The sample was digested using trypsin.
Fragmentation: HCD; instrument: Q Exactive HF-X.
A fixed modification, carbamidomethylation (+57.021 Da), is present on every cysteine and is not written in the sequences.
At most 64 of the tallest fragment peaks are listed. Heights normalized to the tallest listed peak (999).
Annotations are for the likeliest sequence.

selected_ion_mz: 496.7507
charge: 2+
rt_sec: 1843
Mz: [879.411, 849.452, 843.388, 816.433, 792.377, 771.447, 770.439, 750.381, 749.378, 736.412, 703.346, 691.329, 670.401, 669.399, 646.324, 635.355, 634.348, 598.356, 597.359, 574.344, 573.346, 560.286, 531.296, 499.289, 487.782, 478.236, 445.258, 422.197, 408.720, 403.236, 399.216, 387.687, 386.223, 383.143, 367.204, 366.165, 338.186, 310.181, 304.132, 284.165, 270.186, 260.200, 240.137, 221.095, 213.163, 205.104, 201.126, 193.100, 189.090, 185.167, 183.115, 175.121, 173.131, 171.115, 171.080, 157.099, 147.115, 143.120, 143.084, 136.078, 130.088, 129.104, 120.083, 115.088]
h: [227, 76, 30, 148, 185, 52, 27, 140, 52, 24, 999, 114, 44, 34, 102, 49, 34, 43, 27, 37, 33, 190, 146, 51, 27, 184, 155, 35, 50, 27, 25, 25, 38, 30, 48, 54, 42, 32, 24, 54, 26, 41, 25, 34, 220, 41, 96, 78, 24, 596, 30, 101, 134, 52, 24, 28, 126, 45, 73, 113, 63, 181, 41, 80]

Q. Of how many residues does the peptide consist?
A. A total of 9 residues.

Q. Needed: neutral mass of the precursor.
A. Neutral mass = 2 × (m/z − 1.00728) = 991.487 Da.

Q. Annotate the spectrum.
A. 173.131 a2, 175.121 y1, 183.115 b2-H2O, 201.126 b2, 284.165 b3-H2O, 387.687 y7-H2O^2, 445.258 y4, 560.286 y5, 691.329 y6, 792.377 y7, 879.411 y8

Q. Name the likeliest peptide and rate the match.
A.
1) ISTMDGVNR - 99%